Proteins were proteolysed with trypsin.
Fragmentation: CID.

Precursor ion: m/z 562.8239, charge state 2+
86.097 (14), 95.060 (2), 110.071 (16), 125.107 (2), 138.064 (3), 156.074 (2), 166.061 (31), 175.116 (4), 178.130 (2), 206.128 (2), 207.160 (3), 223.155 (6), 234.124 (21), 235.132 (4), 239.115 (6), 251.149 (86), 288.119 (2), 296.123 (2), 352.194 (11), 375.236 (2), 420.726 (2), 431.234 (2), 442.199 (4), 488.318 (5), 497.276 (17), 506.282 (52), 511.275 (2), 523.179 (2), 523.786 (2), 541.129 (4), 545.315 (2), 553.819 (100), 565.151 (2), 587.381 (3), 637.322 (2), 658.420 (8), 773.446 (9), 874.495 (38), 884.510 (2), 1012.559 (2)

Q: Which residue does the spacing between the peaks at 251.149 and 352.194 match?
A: The peaks are 101.045 apart, matching threonine (T) with residue mass 101.048.

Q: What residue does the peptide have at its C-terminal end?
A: The residue is arginine (R).

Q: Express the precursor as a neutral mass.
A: Subtract 1.00728 from the m/z and multiply the result by 2: 1123.633 Da.

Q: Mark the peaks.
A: 175.116 is y1, 375.236 is y3, 488.318 is y4, 587.381 is y5, 658.420 is y6, 773.446 is y7, 874.495 is y8, 506.282 is y9 2+, 251.149 is b2, 352.194 is b3, 637.322 is b6, 497.276 is y9-H2O 2+, 223.155 is a2, 553.819 is p-H2O 2+, 288.119 is internal TDA, 86.097 is imm. L/I, 110.071 is imm. H

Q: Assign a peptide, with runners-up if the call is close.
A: IHTDAVLSLR - firm, 99%

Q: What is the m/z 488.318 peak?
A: The signal at m/z 488.318 is annotated y4: the last 4 residues (LSLR), charge 1+.